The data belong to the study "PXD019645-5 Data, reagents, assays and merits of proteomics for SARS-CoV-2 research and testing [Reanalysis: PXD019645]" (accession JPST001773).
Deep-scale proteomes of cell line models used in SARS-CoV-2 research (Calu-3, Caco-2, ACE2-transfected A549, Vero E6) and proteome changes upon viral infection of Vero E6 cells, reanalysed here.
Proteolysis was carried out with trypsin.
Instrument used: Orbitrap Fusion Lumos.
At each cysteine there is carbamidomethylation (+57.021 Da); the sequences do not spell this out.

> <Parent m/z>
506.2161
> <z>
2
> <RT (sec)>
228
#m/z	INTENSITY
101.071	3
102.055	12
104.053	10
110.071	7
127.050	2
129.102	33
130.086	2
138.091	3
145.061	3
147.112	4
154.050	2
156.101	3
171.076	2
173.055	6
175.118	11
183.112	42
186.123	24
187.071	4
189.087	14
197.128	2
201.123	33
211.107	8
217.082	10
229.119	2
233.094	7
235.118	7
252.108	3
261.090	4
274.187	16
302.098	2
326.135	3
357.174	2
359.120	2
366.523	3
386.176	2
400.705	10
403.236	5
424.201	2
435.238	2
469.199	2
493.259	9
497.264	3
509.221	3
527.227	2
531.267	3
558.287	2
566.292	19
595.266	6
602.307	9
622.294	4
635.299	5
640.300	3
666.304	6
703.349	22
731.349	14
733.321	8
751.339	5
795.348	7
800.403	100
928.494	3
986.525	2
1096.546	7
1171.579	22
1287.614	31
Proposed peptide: SEEACM(ox)LR (0.90)
Chemical formula: C38H66N12O16S2; Share of listed intensity explained: 17%; Backbone bonds with an ion: 5 of 7; Residues whose order the peaks leave open: S1-E2, M6-L7
Explained peaks:
| m/z | ion |
|---|---|
| 189.09 | a2 |
| 731.35 | y6-CH4SO |
| 102.06 | E immonium |
| 175.12 | y1 |
| 104.05 | M immonium |
| 217.08 | b2 |
| 602.31 | y5-CH4SO |
| 795.35 | y6 |
| 666.30 | y5 |
| 595.27 | y4 |
| 531.27 | y4-CH4SO |
| 435.24 | y3 |